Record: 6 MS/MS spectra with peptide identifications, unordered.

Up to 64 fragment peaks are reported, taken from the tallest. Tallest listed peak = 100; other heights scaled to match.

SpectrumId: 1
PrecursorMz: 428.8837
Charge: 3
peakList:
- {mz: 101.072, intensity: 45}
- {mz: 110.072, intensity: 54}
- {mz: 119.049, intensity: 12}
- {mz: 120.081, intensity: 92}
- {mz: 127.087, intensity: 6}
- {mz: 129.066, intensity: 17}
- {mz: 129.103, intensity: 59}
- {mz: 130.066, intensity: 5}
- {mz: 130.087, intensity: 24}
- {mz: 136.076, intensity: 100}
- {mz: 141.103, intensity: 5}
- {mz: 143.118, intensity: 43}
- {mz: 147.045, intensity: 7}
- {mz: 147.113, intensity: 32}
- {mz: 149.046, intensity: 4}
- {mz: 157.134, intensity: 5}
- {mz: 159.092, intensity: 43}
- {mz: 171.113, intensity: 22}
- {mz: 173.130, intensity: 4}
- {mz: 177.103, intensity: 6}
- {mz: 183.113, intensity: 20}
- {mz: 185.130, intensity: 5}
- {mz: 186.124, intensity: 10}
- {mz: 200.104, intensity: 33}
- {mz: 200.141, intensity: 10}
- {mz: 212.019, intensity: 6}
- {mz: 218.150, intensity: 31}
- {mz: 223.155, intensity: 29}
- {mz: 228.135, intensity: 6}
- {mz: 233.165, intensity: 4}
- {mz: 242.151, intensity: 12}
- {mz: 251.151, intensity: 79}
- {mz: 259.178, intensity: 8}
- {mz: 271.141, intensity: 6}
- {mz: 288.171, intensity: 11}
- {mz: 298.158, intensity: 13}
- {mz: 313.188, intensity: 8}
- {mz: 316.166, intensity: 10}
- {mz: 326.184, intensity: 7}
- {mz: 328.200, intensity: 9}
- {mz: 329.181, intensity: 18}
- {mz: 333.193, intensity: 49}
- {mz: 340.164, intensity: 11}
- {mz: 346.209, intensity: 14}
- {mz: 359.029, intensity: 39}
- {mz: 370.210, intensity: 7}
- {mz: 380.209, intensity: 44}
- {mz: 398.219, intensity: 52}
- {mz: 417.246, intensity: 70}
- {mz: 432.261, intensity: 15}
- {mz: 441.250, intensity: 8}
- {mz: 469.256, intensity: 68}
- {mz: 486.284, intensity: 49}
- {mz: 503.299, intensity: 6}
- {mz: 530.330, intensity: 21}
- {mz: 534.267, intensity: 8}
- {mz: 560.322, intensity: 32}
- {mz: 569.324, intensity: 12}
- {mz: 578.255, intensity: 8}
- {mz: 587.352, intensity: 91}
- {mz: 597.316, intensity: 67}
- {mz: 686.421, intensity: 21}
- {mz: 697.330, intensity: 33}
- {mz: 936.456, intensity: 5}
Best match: YGKGDGFGAVWK
Reliability: high, 99%
Matched peaks: 120.081 (immonium F), 129.103 (y1-H2O), 130.087 (y1-NH3), 136.076 (immonium Y), 147.113 (y1), 159.092 (immonium W), 228.135 (int(GAV)), 316.166 (y2-NH3), 333.193 (y2), 432.261 (y3), 503.299 (y4), 560.322 (y5), 578.255 (b6), 936.456 (y9)

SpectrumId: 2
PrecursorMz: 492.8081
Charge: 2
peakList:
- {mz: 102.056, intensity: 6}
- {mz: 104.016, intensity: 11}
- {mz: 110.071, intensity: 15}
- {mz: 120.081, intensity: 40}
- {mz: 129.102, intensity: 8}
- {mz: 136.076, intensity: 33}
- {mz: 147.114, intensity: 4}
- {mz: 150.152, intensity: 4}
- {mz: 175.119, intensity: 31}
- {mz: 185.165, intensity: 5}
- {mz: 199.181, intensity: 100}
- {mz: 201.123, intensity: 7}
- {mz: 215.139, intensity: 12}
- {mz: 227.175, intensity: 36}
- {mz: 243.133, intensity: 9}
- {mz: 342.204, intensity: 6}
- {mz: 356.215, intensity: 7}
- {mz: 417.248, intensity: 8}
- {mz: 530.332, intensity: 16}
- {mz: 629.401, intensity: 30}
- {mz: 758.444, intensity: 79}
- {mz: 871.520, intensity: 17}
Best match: LLEVLLER
Reliability: high, 99%
Matched peaks: 102.056 (immonium E), 175.119 (y1), 199.181 (a2), 215.139 (int(LE-CO)), 227.175 (b2), 243.133 (int(LE)), 342.204 (int(LEV)), 356.215 (b3), 417.248 (y3), 530.332 (y4), 629.401 (y5), 758.444 (y6), 871.520 (y7)

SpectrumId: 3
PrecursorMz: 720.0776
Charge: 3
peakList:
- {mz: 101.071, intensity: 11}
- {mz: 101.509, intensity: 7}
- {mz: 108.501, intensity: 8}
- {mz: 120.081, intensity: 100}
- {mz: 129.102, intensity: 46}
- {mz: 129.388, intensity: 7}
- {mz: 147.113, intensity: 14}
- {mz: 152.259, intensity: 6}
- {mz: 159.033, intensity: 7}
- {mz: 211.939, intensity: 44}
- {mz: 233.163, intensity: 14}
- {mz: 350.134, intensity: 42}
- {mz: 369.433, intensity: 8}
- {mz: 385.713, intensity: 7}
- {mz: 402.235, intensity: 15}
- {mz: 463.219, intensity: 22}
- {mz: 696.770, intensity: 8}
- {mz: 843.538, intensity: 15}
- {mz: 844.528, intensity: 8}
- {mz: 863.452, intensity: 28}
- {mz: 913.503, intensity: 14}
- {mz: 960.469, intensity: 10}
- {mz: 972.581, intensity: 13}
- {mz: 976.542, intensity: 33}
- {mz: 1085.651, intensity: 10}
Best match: KMTVLEEELLETNLVIRK
Reliability: fairly high, 90%
Matched peaks: 129.102 (y1-H2O), 147.113 (y1), 843.538 (y7), 863.452 (b15-NH3^2+), 960.469 (b8), 972.581 (y8)

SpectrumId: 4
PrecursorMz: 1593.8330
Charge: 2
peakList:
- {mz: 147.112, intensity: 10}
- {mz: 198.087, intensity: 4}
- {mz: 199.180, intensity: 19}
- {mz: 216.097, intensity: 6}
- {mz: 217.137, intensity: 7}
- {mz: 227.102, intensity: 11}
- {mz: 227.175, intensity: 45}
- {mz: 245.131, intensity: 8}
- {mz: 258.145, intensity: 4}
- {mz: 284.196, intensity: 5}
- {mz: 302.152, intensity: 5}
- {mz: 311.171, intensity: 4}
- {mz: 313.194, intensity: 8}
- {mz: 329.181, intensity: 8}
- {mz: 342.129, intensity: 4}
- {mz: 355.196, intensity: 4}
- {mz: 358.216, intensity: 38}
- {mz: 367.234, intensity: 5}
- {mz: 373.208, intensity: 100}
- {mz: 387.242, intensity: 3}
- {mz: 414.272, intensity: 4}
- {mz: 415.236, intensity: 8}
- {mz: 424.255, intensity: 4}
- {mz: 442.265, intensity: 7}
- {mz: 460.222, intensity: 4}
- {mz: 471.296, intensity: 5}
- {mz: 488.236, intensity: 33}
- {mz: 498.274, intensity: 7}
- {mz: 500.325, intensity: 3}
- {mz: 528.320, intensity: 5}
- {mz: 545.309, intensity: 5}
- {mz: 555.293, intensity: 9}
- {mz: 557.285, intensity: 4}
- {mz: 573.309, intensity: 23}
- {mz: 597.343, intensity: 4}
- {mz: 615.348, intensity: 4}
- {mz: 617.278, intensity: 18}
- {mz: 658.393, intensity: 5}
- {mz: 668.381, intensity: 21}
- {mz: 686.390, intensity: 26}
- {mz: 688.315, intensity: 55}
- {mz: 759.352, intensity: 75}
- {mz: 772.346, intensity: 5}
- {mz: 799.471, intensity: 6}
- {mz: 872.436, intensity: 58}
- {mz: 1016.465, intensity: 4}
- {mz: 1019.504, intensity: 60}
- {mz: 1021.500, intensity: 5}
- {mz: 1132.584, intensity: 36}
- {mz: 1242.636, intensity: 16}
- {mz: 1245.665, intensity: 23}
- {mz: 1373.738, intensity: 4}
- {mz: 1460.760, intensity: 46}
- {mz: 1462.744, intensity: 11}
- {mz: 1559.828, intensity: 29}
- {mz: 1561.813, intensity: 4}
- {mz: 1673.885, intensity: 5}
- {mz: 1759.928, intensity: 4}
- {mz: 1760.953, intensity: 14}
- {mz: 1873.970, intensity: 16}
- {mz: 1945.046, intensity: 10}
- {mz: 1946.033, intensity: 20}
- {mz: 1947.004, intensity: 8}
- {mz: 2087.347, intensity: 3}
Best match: IIMLGSAIDDNVANSIVSQLLFLAAEDPEK
Reliability: high, 99%
Matched peaks: 147.112 (y1), 198.087 (int(SQ-H2O)), 199.180 (a2), 216.097 (int(SQ)), 217.137 (int(IM-CO)), 227.102 (int(PE)), 227.175 (b2), 245.131 (int(IM)), 258.145 (y2-H2O), 302.152 (int(MLG)), 311.171 (int(SQL-H2O)), 329.181 (int(SQL)), 342.129 (int(EDP)), 355.196 (y3-H2O), 358.216 (b3), 373.208 (y3), 415.236 (int(IMLG)), 442.265 (int(SQLL)), 471.296 (b4), 488.236 (y4), 500.325 (a5), 528.320 (b5), 597.343 (b6-H2O), 615.348 (b6), 617.278 (y5), 658.393 (a7), 668.381 (b7-H2O), 686.390 (b7), 688.315 (y6), 759.352 (y7), 799.471 (b8), 872.436 (y8), 1019.504 (y9), 1132.584 (y10), 1242.636 (b12), 1245.665 (y11), 1373.738 (y12), 1460.760 (y13), 1559.828 (y14), 1759.928 (y16), 1873.970 (y17), 1945.046 (y18)

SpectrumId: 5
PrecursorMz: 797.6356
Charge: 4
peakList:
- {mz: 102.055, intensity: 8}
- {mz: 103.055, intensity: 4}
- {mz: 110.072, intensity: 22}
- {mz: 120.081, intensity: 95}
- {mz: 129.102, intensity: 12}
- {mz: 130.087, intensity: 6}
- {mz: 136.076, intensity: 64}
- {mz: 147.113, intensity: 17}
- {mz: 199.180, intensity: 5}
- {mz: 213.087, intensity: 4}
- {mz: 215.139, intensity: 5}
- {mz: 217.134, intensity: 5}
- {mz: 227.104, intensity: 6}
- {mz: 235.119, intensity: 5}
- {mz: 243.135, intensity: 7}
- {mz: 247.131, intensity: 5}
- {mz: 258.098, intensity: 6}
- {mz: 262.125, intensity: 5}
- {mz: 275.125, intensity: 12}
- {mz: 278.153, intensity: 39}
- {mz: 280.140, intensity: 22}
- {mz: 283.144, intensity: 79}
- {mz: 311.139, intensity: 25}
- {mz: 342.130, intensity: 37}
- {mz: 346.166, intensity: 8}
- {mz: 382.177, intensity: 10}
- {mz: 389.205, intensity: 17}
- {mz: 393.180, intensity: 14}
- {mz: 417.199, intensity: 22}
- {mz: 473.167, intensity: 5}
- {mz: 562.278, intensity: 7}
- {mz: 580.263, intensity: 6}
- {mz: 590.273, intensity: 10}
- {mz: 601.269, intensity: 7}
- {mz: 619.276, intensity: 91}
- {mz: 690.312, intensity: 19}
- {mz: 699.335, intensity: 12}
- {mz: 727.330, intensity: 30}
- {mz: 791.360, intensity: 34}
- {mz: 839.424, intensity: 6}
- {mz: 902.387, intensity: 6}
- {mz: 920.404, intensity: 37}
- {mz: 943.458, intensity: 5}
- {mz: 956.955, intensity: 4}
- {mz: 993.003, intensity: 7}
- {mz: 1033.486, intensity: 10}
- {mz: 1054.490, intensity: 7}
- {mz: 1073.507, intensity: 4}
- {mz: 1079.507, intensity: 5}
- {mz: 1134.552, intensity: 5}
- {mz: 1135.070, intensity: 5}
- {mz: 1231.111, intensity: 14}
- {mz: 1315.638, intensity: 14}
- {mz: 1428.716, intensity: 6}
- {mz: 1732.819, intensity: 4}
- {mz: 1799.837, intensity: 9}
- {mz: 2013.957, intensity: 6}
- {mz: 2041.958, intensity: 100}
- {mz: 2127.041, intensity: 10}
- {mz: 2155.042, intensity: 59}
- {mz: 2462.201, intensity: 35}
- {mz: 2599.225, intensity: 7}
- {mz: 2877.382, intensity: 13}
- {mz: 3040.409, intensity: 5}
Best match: FYAAHHPFTMPVREDLELIETAPEDMK
Reliability: high, 99%
Matched peaks: 102.055 (immonium E), 110.072 (immonium H), 120.081 (immonium F), 129.102 (y1-H2O), 130.087 (y1-NH3), 136.076 (immonium Y), 147.113 (y1), 215.139 (int(LE-CO)), 227.104 (int(PE)), 235.119 (int(HP)), 243.135 (int(LE)), 247.131 (int(HH-CO)), 275.125 (int(HH)), 278.153 (y2), 280.140 (int(AAH)), 283.144 (a2), 311.139 (b2), 342.130 (int(PED)), 382.177 (b3), 393.180 (y3), 417.199 (int(AAHH)), 473.167 (int(PEDM)), 562.278 (b14^3+), 590.273 (b5), 601.269 (y5-H2O), 619.276 (y5), 690.312 (y6), 699.335 (a6), 727.330 (b6), 791.360 (y7), 902.387 (y8-H2O), 920.404 (y8), 956.955 (b16^2+), 993.003 (y17^2+), 1033.486 (y9), 1054.490 (b9-H2O), 1231.111 (y21^2+), 1799.837 (b15), 2013.957 (a17), 2041.958 (b17), 2127.041 (a18), 2155.042 (b18), 2877.382 (y25)

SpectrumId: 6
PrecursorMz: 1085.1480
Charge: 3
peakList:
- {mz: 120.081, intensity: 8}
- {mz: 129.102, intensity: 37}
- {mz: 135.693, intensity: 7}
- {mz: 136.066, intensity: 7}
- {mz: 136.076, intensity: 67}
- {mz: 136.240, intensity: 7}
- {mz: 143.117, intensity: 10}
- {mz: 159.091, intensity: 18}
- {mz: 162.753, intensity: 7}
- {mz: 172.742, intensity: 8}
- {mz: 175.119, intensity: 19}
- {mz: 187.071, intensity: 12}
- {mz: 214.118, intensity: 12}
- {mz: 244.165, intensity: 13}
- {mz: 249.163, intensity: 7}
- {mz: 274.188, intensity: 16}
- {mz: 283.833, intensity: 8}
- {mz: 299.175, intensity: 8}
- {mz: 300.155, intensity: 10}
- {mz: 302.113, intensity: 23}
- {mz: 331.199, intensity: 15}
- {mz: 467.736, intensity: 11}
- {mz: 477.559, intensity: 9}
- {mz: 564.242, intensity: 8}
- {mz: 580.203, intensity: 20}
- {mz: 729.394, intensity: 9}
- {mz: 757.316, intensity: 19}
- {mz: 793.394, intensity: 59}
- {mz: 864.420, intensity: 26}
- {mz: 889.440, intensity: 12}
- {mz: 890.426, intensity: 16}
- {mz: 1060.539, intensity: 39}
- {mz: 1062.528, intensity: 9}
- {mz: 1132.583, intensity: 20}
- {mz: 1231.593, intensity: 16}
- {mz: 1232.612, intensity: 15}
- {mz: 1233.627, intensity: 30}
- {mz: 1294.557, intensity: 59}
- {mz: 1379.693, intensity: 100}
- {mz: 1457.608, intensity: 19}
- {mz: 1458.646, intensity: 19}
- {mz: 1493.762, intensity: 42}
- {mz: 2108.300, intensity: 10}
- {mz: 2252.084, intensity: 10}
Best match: WDYDLYQTDGANAVALYGEEDAPFAM[Oxidation]SPK
Reliability: fairly high, 90%
Matched peaks: 120.081 (immonium F), 129.102 (y1-H2O), 136.076 (immonium Y), 159.091 (immonium W), 244.165 (y2), 302.113 (b2), 331.199 (y3), 580.203 (b4), 729.394 (y7-CH4SO), 793.394 (y7), 864.420 (y8), 1294.557 (y12), 1457.608 (y13)

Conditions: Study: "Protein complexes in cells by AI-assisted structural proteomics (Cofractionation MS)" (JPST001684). The sample originates from Bacillus subtilis subsp. subtilis str. 168. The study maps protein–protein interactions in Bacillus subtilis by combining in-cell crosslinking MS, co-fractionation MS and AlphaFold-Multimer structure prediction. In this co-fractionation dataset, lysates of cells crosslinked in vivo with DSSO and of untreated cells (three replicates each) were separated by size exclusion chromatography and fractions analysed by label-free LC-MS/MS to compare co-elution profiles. Digested with trypsin. Instrument of acquisition: Q Exactive.